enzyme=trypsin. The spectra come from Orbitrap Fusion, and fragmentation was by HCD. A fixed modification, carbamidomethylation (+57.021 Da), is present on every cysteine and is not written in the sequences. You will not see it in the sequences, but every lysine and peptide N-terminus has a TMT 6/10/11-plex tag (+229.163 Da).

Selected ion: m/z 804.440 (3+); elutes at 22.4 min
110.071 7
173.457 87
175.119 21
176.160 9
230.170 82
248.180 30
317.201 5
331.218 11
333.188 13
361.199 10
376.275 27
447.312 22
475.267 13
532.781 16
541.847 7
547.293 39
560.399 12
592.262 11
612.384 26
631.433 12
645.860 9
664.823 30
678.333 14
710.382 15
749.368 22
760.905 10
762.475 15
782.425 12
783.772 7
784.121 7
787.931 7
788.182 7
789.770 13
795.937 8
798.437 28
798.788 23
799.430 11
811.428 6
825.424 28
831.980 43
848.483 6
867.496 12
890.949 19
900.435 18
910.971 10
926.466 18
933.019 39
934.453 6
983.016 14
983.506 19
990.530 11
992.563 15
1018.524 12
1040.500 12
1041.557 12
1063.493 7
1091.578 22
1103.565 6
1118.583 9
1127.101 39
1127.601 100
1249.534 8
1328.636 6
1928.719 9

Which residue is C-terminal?
Lysine (K)

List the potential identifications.
TTDMAPSKETEMALAK
Estimated probability: 90%

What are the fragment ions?
- 230.170: intact tag
- 331.218: b1
- 376.275: y1
- 447.312: y2
- 547.293: b3
- 560.399: y3
- 631.433: y4
- 645.860: b8(2+)
- 678.333: b4
- 710.382: b9(2+)
- 749.368: b5
- 760.905: b10(2+)
- 762.475: y5
- 798.437: p-18(3+)
- 825.424: b11(2+)
- 831.980: y11(2+)
- 867.496: y12(2+)
- 890.949: b12(2+)
- 926.466: b13(2+)
- 933.019: y13(2+)
- 983.016: b14(2+)
- 990.530: y14(2+)
- 992.563: y7
- 1018.524: b15(2+)